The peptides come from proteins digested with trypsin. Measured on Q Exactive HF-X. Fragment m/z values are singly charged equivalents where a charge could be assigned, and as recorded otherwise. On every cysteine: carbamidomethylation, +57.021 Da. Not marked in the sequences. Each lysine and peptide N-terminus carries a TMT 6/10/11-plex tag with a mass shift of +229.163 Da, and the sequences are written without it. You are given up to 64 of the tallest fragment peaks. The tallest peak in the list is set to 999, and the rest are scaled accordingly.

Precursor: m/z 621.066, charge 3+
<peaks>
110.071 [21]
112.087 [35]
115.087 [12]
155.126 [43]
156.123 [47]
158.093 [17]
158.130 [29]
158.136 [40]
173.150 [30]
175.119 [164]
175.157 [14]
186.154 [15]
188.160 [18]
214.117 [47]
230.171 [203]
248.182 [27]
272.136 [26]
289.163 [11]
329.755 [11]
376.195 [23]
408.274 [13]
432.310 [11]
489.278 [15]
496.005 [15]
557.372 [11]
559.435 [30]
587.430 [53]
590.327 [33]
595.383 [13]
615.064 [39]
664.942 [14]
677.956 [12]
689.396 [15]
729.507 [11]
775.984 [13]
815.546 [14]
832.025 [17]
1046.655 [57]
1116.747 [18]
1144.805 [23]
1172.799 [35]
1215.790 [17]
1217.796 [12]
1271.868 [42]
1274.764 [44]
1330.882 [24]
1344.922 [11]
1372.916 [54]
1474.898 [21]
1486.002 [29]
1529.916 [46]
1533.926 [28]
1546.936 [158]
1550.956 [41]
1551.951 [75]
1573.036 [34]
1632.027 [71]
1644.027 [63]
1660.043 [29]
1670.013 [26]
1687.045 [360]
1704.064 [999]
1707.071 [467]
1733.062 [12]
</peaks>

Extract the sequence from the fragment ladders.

At charge 3+, a precursor m/z of 621.066 gives a neutral mass of 1860.176 Da.

With water plus a proton (19.018) as the starting point, the y ladder from the C-terminus reads:
y1 175.119: +156.101 = R
y2 289.163: +114.044 = N
y3 376.195: +87.032 = S
y4 489.278: +113.083 = L/I
y5 590.327: +101.049 = T
y6 689.396: +99.069 = V
y7 1046.655: +357.259 = K(+229.16)
y9 1274.764: +228.109 = a gap consistent with D + L/I, or E + V, or M + P
What remains between the final y ion and the whole peptide (MH+)? 586.42 = K(+229.16) with the terminal +229.16

From the N-terminus, the b series, with one proton (1.007) as its origin:
b1 587.430: +586.423 = K(+229.16) with the terminal +229.16
b3 815.546: +228.116 = a gap consistent with D + L/I, or E + V
b4 1172.799: +357.253 = K(+229.16)
b5 1271.868: +99.069 = V
b6 1372.916: +101.048 = T
b7 1486.002: +113.086 = L/I
b8 1573.036: +87.034 = S
The whole peptide (MH+ - H2O) lies 270.14 above the last b ion, matching a gap consistent with N + R

Partial sequence: K[228.116]KVTLSNR. L is written for L/I.

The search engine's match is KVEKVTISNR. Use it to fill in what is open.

VE weighs 228.111, for the gap of 228.116.
Total: 1860.177 Da calculated, 1860.176 Da from the precursor.

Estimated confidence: high
Peak identities: immonium R-17 (112.087); y1-17 (158.093); y1 (175.119); whole tag (230.171); y2-17 (272.136); y2 (289.163); y3 (376.195); b3^2 (408.274); y4 (489.278); a1 (559.435); b1 (587.430); y5 (590.327); precursor-18^3 (615.064); b6-18^2 (677.956); y6 (689.396); b3 (815.546); y7 (1046.655); a4 (1144.805); b4 (1172.799); b5 (1271.868); y9 (1274.764); a6 (1344.922); b6 (1372.916); b7 (1486.002); b8 (1573.036)